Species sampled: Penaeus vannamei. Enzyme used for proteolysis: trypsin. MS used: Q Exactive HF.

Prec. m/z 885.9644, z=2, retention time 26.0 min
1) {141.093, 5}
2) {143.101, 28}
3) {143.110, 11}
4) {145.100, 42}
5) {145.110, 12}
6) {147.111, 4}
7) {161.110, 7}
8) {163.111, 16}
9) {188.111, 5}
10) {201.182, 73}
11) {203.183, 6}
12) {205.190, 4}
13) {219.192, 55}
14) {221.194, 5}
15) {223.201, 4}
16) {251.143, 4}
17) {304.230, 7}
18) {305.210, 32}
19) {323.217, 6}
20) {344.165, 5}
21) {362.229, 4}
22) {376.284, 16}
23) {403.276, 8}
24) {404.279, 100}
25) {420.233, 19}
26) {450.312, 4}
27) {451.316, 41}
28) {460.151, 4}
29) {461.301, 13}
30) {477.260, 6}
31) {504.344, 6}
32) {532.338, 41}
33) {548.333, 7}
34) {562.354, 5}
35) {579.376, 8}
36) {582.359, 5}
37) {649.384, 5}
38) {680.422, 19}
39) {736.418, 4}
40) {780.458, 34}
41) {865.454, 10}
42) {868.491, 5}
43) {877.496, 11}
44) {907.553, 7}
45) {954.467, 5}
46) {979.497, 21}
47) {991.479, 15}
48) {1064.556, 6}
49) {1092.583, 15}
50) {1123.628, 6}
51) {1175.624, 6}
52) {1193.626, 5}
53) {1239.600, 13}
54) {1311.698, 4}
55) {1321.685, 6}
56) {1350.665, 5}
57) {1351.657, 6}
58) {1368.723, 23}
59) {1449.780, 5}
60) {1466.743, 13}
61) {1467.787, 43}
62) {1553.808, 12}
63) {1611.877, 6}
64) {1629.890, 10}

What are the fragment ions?
451.316 y1, 582.359 y2, 780.458 y4, 1239.600 y8, 404.279 b1, 532.338 b2, 991.479 b6, 376.284 a1, 504.344 a2, 460.151 int. PC[+57.0215]SD, 305.210 tag ion

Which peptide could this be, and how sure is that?
[+304.2054]-VQPC[+57.0215]SDPTMK[+304.2054], probability 0.95

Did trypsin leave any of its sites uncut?
None present.

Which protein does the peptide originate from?
I-connectin (C7M84_016129, A0A3R7NSY1), residues 2723 to 2732 (other genes whose proteins hold it: 1).

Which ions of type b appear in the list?
b1, b2 and b6.

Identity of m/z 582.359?
m/z 582.359 corresponds to y2, i.e. the last 2 residues (MK), charge 1+.